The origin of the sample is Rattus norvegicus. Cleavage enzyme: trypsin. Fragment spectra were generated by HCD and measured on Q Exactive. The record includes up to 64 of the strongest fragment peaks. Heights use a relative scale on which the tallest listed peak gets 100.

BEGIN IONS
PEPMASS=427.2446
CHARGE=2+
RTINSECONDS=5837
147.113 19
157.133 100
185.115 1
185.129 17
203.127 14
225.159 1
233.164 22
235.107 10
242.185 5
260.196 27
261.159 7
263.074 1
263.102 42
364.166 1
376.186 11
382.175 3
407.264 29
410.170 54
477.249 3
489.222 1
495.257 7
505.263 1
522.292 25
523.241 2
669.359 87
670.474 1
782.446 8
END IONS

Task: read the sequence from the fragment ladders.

The neutral mass of the precursor (m/z 427.2446, 2+) is 852.475 Da.

y series, C-terminal residue first, counted from water plus a proton (19.018):
y1 147.113: +128.095 = K
y2 260.196: +113.083 = L/I
y3 407.264: +147.068 = F
y4 522.292: +115.028 = D
y5 669.359: +147.067 = F
y6 782.446: +113.087 = L/I
Difference between MH+ and the last y ion: 71.04 = A

The matched peptide reads ALFDFLK and has a calculated mass of 852.475 Da. These steps cannot tell L from I.

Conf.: almost certain, 99%
Fragment ions:
- 147.113: y1
- 157.133: a2
- 185.129: b2
- 233.164: internal LF-CO
- 235.107: internal FD-CO
- 242.185: y2-H2O
- 260.196: y2
- 261.159: internal LF
- 263.102: internal FD
- 376.186: internal LFD
- 407.264: y3
- 410.170: internal FDF
- 505.263: y4-NH3
- 522.292: y4
- 669.359: y5
- 782.446: y6